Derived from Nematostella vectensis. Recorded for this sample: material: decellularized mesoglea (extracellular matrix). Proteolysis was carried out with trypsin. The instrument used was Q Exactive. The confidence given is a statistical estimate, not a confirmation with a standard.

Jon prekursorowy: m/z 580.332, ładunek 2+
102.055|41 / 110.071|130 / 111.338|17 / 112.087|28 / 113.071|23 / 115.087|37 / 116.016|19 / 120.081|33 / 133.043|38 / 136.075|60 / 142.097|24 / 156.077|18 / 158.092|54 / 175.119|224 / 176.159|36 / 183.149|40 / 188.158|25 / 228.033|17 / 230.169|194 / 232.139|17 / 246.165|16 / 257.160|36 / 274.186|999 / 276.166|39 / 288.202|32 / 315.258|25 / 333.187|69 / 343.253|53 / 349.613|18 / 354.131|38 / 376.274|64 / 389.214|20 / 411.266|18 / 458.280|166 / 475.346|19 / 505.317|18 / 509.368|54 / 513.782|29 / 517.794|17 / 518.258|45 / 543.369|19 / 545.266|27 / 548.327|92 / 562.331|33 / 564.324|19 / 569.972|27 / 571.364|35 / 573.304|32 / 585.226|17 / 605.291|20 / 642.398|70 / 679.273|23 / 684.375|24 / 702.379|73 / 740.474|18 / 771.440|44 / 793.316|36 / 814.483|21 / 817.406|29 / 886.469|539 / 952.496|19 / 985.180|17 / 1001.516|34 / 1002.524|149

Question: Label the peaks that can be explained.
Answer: 175.119 -> y1 | 274.186 -> y2 | 389.214 -> y3 | 518.258 -> y4 | 702.379 -> y6 | 817.406 -> y7 | 343.253 -> b1 | 458.280 -> b2 | 571.364 -> b3 | 642.398 -> b4 | 771.440 -> b5 | 886.469 -> b6 | 158.092 -> y1-NH3 | 257.160 -> y2-NH3 | 315.258 -> a1 | 543.369 -> a3 | 102.055 -> Imm-E | 112.087 -> Imm-R-NH3 | 230.169 -> intact tag

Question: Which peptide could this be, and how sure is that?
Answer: (+229.16)-LDIAEDVR (very high)

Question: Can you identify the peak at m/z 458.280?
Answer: Peak m/z 458.280 -> b2: the first 2 residues (LD), charge 1+.

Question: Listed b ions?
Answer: b1, b2, b3, b4, b5 and b6.